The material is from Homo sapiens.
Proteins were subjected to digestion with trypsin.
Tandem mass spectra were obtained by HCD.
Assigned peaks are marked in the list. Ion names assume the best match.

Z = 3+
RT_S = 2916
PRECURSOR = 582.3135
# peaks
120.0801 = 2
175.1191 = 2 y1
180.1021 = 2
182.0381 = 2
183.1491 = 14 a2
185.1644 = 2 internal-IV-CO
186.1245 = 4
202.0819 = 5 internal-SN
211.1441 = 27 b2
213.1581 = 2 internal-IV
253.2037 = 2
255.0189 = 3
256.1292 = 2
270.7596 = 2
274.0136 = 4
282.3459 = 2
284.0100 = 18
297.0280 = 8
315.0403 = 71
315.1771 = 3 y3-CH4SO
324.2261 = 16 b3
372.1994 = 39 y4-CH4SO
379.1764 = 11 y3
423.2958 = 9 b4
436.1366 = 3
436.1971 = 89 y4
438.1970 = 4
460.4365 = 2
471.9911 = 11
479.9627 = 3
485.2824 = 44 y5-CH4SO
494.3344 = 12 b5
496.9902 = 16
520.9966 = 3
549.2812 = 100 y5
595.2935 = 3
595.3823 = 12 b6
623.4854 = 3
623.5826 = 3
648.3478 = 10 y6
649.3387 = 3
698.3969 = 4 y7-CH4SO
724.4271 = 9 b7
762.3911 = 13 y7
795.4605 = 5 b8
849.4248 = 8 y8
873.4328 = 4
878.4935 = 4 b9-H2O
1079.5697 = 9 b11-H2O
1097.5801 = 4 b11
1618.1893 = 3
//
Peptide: PLIVATEATSNVLGGM[+15.9949]R - near certain, 99%
PTMs: oxidation on M16
Source protein: Autophagy-related protein 2 homolog B (ATG2B, Q96BY7)